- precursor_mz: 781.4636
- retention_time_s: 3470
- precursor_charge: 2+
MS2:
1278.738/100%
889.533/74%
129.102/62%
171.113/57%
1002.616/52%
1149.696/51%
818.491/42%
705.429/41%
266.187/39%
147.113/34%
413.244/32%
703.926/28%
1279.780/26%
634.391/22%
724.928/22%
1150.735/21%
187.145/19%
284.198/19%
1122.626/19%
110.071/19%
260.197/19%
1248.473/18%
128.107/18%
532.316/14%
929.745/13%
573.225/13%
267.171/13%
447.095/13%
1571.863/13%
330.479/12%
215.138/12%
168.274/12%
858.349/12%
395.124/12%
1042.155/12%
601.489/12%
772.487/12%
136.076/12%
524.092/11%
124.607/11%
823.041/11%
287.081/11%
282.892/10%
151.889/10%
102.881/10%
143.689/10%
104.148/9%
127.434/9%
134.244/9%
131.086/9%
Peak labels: 128.107 [a1]; 129.102 [y1-H2O]; 147.113 [y1]; 260.197 [y2]; 266.187 [b2-H2O]; 267.171 [b2-NH3]; 284.198 [b2]; 413.244 [b3]; 703.926 [y13 2+]; 818.491 [y8]; 889.533 [y9]; 1002.616 [y10]; 1149.696 [y11]; 1278.738 [y12]
Ranked matches:
  (+42.01)-LKEFLALASSSLLK, probability 99%
Elemental formula: C73H124N16O21 | Mass error: -0.0 ppm | Cleavages seen: 8 of 13 | Source protein: Nck-associated protein 1 (NCKAP1, Q9Y2A7) | Location: 1055-1068 | Species: Homo sapiens | Measured neutral mass: 1560.913 Da | Order taken from the database: L7-L12

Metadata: The sample analysed here came from Homo sapiens. Protein digestion was performed with trypsin. Dissociation method: HCD.